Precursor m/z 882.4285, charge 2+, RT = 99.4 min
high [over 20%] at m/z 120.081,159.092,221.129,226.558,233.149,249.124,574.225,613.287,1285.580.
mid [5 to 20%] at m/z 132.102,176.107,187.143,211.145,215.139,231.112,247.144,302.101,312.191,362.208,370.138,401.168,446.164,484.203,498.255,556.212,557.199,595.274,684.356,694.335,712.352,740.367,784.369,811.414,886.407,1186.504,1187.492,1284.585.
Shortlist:
* WSDGQPLTADDVVFTL (confidence 0.90)
Modifications: none
Chemical formula: C80H118N18O27
Monoisotopic mass: 1762.8414 Da
Precursor error: +0.6 ppm
Bonds covered: 7 of 15
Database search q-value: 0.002
Protein match: Peptide/nickel transport system substrate-binding protein (SAMN02745226_00411, A0A1M7S0N2)
Organism: Fervidobacterium gondwanense
Observed mass: 1762.842 Da
Residues the ladder does not order: W1-G4, P6-L7, T8-D11, V13-F14
Annotation: 132.10 is y1 +L | 233.15 is y2 +T | 446.16 is b4 | 574.23 is b5 +Q | 784.37 is b7 +PL | 1186.50 is b11 | 1285.58 is b12 +V | 215.14 is y2-18 | 362.21 is y3-18 | 556.21 is b5-18 | 557.20 is b5-17 | 211.15 is int PL | 221.13 is int FT-28 | 231.11 is int FT-18 | 247.14 is int VF | 249.12 is int FT | 312.19 is int PLT | 401.17 is int ADDV | 498.26 is int PLTAD | 120.08 is Imm-F | 159.09 is Imm-W

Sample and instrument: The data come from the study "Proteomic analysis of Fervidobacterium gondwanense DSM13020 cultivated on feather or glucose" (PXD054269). In terms of species, the sample is from Fervidobacterium gondwanense DSM 13020. Recorded for this sample: strain: DSM 13020; genome: CP126501. Digested with trypsin. Spectra were acquired on Orbitrap Exploris 480.